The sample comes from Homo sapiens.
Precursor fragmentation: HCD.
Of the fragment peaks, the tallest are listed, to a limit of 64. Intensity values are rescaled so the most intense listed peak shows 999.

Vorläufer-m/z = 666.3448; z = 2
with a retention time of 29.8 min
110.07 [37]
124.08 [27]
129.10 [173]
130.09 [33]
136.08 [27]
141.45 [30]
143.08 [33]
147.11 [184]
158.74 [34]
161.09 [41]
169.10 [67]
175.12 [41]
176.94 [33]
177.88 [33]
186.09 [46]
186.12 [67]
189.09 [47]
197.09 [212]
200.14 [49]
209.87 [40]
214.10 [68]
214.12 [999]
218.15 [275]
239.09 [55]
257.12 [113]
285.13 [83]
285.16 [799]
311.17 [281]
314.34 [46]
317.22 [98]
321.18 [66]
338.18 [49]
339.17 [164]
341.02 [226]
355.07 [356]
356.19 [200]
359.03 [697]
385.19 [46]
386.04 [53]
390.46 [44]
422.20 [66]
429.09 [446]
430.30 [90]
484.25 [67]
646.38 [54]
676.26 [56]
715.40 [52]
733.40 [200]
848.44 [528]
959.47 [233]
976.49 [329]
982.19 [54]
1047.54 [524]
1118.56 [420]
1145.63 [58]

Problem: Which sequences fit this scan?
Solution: VNAAQDSTDLVAK
ID confidence: confident

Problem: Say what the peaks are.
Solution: b2 at 214.12 | b3 at 285.16 | y8 at 848.44 | y10 at 1047.54 | y11 at 1118.56 | y9 at 976.49 | y2 at 218.15 | y9-NH3 at 959.47 | b2-NH3 at 197.09 | b4 at 356.19 | y7 at 733.40 | y1 at 147.11 | y1-H2O at 129.10 | b4-NH3 at 339.17 | internal NAA at 257.12 | y3 at 317.22 | y4 at 430.30 | a2 at 186.12 | b5 at 484.25 | y6 at 646.38 | y7-H2O at 715.40 | b4-H2O at 338.18 | y2-H2O at 200.14 | internal ST at 189.09 | internal NA at 186.09 | internal NAAQ at 385.19 | internal ST-CO at 161.09 | internal AA at 143.08 | y1-NH3 at 130.09

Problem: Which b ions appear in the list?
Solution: b2, b3, b4 and b5.

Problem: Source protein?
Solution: T-complex protein 1 subunit alpha (TCP1, P17987), residues 454 to 466.